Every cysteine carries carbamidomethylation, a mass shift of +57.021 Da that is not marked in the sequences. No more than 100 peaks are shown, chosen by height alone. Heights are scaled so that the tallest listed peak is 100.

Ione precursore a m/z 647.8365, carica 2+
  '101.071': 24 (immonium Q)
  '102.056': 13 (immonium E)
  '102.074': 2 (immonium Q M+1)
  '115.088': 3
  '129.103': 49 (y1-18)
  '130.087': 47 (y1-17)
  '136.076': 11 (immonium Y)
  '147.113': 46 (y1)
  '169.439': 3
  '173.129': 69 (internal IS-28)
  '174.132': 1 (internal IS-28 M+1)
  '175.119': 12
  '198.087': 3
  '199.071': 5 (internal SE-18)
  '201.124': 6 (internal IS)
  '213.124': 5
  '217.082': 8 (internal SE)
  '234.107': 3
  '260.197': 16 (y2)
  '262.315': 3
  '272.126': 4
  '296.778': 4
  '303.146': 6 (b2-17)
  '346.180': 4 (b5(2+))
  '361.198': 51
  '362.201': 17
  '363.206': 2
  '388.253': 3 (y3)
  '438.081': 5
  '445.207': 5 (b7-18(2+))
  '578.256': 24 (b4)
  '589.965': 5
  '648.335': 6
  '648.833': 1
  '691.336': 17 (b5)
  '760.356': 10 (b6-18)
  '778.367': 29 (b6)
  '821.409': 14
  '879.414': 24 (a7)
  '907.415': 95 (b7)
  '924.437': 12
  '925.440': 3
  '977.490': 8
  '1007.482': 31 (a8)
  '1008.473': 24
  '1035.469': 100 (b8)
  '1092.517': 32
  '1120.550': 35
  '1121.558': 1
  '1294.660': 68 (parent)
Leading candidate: YREEISEQIK [very high]
Formula: C56H91N15O20
Calculated mass: 1293.6565 Da
Precursor mass error: +1.5 ppm
Explained intensity: 74%
Cleavages seen: 6 of 9
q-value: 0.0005
Measured neutral mass: 1293.658 Da

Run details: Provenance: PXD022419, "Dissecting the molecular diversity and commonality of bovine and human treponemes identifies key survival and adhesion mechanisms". enzyme=trypsin. The data come from Q Exactive.